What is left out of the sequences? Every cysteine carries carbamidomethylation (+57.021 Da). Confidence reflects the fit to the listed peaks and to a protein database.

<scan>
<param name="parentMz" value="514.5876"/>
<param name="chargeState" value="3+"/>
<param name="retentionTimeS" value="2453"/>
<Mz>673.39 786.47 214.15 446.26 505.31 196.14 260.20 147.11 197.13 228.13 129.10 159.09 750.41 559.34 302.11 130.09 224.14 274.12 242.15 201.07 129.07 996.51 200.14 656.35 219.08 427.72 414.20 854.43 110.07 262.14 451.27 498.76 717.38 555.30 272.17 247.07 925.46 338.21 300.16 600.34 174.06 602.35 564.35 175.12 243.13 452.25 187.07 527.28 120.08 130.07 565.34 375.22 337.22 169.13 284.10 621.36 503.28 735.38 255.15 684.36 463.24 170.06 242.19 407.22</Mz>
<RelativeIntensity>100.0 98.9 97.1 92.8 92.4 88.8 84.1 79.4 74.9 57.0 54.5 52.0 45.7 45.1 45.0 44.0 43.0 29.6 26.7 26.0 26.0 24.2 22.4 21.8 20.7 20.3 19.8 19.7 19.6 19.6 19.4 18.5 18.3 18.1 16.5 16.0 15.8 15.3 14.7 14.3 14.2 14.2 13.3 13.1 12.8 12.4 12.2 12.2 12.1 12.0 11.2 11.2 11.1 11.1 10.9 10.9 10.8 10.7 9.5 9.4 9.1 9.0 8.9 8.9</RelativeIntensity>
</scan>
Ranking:
1) MDWLAAHDVQLDK	high
Elemental formula: C68H104N18O21S; Precursor mass error: +4.2 ppm; Share of listed intensity explained: 25%; Neutral mass: 1540.741 Da; Residues whose order the peaks leave open: M1-D2
Matched peaks: 147.11 y1; 129.10 y1-H2O; 159.09 immonium W; 130.09 y1-NH3; 996.51 y9; 219.08 a2; 427.72 y7(2+); 854.43 y7; 110.07 immonium H; 262.14 y2; 498.76 y9(2+); 717.38 y6; 555.30 y10(2+); 247.07 b2; 925.46 y8; 602.35 y5; 375.22 y3; 503.28 y4; 463.24 y8(2+)

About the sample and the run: The protease used was trypsin. The spectra come from Q Exactive, and fragmentation was by HCD.